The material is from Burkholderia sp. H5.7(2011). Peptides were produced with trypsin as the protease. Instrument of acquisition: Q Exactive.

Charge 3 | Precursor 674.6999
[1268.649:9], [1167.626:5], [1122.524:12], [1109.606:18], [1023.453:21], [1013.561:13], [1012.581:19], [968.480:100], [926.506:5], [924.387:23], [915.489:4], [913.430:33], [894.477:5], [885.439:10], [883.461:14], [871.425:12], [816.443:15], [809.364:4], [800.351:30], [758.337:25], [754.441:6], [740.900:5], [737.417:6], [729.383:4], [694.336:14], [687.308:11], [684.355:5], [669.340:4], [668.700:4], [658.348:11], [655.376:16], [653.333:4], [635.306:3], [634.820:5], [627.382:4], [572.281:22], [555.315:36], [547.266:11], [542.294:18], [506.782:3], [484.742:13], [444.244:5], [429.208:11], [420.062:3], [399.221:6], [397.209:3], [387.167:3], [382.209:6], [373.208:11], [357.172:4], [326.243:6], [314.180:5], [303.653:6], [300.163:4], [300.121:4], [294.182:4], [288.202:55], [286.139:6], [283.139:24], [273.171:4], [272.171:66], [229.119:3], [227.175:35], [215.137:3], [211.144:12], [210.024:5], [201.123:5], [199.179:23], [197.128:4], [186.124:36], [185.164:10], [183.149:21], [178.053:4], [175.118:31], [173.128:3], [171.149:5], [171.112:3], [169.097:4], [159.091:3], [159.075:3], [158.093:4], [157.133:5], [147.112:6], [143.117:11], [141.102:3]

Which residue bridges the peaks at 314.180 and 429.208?
The gap amounts to 115.028; the matching residue is aspartate (D) at residue mass 115.027.

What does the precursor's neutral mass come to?
Using (m/z − 1.00728) × 3, the mass is 2021.078 Da.

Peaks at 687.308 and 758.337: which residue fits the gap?
Taking the difference yields 71.029, in agreement with alanine (A), residue mass 71.037.

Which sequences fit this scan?
AGKGDIIVN[+0.9840]GKPIADYFSR
Estimated confidence: high
Competing matches: nothing close

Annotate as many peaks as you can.
175.12: y1
572.28: y4
687.31: y5
758.34: y6
871.43: y7
968.48: y8
484.74: y8++
1268.65: y11
634.82: y11++
684.36: y12++
740.90: y13++
883.46: y16++
314.18: b4
429.21: b5
542.29: b6
655.38: b7
754.44: b8
926.51: b10
158.09: y1-NH3
737.42: b8-NH3
915.49: b18-H2O++
627.38: a7
668.70: prec-H2O+++
286.14: int. GDI
326.24: int. IIV
397.21: int. PIAD
399.22: int. GDII

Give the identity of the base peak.
Identity of m/z 968.480: y8 - the last 8 residues (PIADYFSR), charge 1+.